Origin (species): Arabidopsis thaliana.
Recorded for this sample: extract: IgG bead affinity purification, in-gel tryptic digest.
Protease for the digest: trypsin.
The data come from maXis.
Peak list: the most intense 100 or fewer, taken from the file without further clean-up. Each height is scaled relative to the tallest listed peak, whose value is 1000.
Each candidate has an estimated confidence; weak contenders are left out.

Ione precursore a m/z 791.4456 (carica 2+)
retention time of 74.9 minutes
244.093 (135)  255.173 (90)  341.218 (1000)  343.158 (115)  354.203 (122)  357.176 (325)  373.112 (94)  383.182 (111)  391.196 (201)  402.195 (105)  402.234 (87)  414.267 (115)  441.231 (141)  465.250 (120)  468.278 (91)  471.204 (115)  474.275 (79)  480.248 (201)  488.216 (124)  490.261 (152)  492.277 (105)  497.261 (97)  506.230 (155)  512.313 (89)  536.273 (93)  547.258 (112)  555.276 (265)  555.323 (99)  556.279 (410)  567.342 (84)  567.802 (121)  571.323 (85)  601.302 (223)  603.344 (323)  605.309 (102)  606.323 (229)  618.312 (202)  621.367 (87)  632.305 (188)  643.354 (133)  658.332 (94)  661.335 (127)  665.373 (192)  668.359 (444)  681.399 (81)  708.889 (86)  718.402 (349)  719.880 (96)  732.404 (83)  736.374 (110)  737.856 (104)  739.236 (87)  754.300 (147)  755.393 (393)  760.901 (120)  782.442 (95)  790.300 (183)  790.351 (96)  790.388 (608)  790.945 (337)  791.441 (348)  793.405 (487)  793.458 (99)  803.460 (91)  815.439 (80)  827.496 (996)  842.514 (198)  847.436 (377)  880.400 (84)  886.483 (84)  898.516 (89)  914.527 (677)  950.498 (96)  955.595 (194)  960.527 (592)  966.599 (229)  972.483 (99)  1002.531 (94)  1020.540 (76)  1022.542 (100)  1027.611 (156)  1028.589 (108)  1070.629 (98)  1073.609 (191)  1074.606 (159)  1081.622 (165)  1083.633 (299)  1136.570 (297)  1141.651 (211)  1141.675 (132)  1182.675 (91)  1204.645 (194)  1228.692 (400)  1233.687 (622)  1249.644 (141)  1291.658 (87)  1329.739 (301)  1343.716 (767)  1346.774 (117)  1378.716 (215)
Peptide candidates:
- (+26)-VLDSGGLSPELSILR - about even, 40%
Observed mass: 1580.877 Da
Fragment annotation:
827.496,y7
1343.716,y13
914.527,y8
668.359,b7
1228.692,y12
755.393,b8
791.441,parent++
555.276,b6
1141.651,y11
480.248,b5-H2O
1027.611,y9
441.231,b4
354.203,b3
782.442,parent-H2O++
571.323,y11++